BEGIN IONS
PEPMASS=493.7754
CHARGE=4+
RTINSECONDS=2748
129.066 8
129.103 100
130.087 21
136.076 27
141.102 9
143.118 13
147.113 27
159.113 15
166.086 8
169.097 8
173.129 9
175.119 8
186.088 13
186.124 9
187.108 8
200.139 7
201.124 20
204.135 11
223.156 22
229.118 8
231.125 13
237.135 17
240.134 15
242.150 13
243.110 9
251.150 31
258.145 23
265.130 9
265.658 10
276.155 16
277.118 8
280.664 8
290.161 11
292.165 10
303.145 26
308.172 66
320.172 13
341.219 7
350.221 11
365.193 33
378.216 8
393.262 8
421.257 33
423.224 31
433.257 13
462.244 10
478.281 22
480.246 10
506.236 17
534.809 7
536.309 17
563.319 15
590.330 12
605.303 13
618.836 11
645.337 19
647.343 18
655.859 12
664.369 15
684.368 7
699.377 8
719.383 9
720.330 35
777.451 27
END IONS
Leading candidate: [Carbamidomethyl]-AVHLPSGGQYKIQIFEK, about even, 50%; else AVHLPSGGQYK[Carbamidomethyl]IQIFEK, less likely, 25%; else AVH[Carbamidomethyl]LPSGGQYKIQIFEK, less likely, 5%; else another sequence or form, less likely, 20%
Protein: Gamma-crystallin S (CRYGS, P22914)
Protein's organism: Homo sapiens
Assigned peaks, assuming the first:
y1+: 147.11
y2+: 276.16
y3+: 423.22
y4+: 536.31
y5+: 664.37
y6+: 777.45
y8++: 534.81
y11++: 655.86
y12++: 699.38
b1+: 129.07
b3+: 365.19
b4+: 478.28
b7+: 719.38
y1-H2O+: 129.10
y1-NH3+: 130.09
y2-H2O+: 258.15
y5-NH3+: 647.34
y9-NH3++: 590.33
y10-NH3++: 618.84
a2+: 200.14
internal GGQ: 243.11
internal VHL: 350.22
immonium Y: 136.08

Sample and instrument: The sample was taken from Homo sapiens. Lens regions homogenized and split into water-soluble, urea-soluble and urea-insoluble fractions; reduced, alkylated, trypsin-digested, STAGE-tip cleaned; nanoLC C18 90-min gradient, Q Exactive Plus, data-dependent HCD MS/MS. Experimental condition: material: lens fiber cells; extract: urea-insoluble fraction; lens region: outer nucleus. Digested with trypsin. The technique used to fragment the peptides was HCD.